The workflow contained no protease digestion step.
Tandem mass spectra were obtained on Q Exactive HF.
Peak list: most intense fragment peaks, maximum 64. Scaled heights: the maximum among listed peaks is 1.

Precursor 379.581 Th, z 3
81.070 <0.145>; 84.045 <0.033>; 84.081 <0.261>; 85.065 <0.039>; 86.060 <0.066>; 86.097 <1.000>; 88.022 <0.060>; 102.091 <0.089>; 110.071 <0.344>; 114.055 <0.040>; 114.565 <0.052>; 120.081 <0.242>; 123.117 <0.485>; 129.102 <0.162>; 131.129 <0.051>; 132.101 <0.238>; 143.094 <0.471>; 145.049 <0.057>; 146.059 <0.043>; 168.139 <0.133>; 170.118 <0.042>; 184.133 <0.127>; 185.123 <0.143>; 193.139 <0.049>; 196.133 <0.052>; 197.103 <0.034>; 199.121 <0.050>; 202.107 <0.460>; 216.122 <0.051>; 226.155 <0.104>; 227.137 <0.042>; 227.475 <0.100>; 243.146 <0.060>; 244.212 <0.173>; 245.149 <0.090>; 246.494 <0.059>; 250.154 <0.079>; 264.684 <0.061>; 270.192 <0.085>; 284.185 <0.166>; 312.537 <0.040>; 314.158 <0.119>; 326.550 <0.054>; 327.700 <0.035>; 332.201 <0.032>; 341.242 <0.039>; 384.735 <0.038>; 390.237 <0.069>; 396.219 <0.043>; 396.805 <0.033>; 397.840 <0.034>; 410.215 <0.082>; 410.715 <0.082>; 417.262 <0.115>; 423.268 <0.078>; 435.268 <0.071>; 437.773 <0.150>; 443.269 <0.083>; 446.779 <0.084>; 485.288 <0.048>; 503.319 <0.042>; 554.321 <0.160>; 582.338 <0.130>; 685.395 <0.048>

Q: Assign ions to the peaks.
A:
ion	m/z
imm K-NH3	84.081
imm L/I	86.097
imm H	110.071
imm F	120.081
y1	132.101
b2	270.192
b6²⁺	390.237
b3	417.262
b7-H2O²⁺	437.773
b7²⁺	446.779
b8²⁺	503.319
b4	554.321

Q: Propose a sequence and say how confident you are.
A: RLFHPKLII
How sure: confident
Could also be: none in contention

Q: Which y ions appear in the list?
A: y1.